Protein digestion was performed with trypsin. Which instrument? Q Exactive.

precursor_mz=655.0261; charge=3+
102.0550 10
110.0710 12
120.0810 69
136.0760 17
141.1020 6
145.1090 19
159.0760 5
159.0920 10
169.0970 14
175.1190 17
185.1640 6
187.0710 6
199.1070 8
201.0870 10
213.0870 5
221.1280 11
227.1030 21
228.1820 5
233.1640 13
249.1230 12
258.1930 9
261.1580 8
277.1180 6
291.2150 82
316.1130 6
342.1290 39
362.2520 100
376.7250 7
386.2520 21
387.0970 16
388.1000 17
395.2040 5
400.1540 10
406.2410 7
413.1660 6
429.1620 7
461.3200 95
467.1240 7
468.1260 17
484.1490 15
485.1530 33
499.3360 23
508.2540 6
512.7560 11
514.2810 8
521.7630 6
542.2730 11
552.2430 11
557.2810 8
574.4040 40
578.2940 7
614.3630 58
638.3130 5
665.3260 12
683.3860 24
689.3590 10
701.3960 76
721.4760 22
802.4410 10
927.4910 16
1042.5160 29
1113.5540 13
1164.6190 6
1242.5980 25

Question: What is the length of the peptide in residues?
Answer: 15 residues long.

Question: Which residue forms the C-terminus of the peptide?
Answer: Lysine (K).

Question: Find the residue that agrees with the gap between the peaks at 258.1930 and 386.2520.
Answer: A gap of 128.0590 fits glutamine (Q), residue mass 128.0586.

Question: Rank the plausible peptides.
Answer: [+144.1021]-LQLDSPEDAEFIVAK[+144.1021]
Probability: 0.99

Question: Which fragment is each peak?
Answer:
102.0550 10 [immonium E]
110.0710 12 [?]
120.0810 69 [immonium F]
136.0760 17 [?]
141.1020 6 [?]
145.1090 19 [intact tag]
159.0760 5 [internal DA-CO]
159.0920 10 [?]
169.0970 14 [?]
175.1190 17 [?]
185.1640 6 [?]
187.0710 6 [internal DA]
199.1070 8 [internal PE-CO]
201.0870 10 [internal AE]
213.0870 5 [?]
221.1280 11 [?]
227.1030 21 [internal PE]
228.1820 5 [?]
233.1640 13 [internal FI-CO]
249.1230 12 [internal EF-CO]
258.1930 9 [b1]
261.1580 8 [internal FI]
277.1180 6 [internal EF]
291.2150 82 [y1]
316.1130 6 [internal EDA]
342.1290 39 [internal PED]
362.2520 100 [y2]
376.7250 7 [?]
386.2520 21 [b2]
387.0970 16 [?]
388.1000 17 [?]
395.2040 5 [?]
400.1540 10 [?]
406.2410 7 [?]
413.1660 6 [internal PEDA]
429.1620 7 [internal DSPE]
461.3200 95 [y3]
467.1240 7 [?]
468.1260 17 [?]
484.1490 15 [?]
485.1530 33 [?]
499.3360 23 [b3]
508.2540 6 [?]
512.7560 11 [?]
514.2810 8 [?]
521.7630 6 [?]
542.2730 11 [?]
552.2430 11 [?]
557.2810 8 [?]
574.4040 40 [y4]
578.2940 7 [?]
614.3630 58 [b4]
638.3130 5 [?]
665.3260 12 [?]
683.3860 24 [b5-H2O]
689.3590 10 [?]
701.3960 76 [b5]
721.4760 22 [y5]
802.4410 10 [?]
927.4910 16 [b7]
1042.5160 29 [b8]
1113.5540 13 [b9]
1164.6190 6 [?]
1242.5980 25 [b10]

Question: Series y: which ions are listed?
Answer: y1, y2, y3, y4 and y5.

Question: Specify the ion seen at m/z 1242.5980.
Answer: Peak at m/z 1242.5980, assigned b10: the first 10 residues (LQLDSPEDAE), charge 1+.